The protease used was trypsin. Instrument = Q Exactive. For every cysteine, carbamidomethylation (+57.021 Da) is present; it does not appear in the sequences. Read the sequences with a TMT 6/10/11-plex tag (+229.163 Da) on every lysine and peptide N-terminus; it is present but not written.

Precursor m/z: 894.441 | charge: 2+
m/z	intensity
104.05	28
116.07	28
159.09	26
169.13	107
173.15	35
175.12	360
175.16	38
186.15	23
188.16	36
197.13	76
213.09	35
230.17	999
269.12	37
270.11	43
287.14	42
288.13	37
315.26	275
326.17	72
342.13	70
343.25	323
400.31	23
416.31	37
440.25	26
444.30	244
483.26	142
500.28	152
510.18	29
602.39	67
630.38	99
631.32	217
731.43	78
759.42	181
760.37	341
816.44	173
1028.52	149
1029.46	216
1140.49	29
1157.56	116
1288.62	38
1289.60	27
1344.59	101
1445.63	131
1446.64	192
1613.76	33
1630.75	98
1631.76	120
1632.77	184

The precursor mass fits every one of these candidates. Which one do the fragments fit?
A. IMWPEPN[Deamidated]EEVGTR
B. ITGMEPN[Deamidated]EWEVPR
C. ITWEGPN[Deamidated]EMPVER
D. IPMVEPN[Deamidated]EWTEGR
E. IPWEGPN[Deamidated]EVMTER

C, sequence ITWEGPN[Deamidated]EMPVER. Match counts for b and y ions: 4 for A, 8 for B, 15 for C, 4 for D and 4 for E.

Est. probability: 99%
Annotation: 104.05 imm. M; 159.09 imm. W; 169.13 internal-PV-CO; 175.12 y1; 197.13 internal-PV; 213.09 internal-PN[Deamidated]; 230.17 whole tag; 270.11 internal-GPN[Deamidated]; 287.14 y2-NH3; 288.13 internal-TW; 315.26 a1; 326.17 internal-PVE; 342.13 internal-PN[Deamidated]E; 343.25 b1; 416.31 a2; 444.30 b2; 483.26 y4-NH3; 500.28 y4; 602.39 a3; 630.38 b3; 631.32 y5; 731.43 a4; 759.42 b4; 760.37 y6; 816.44 b5; 1028.52 b7; 1140.49 y10-H2O; 1157.56 b8; 1288.62 b9; 1344.59 y11; 1445.63 y12; 1446.64 y12 isotope; 1613.76 b12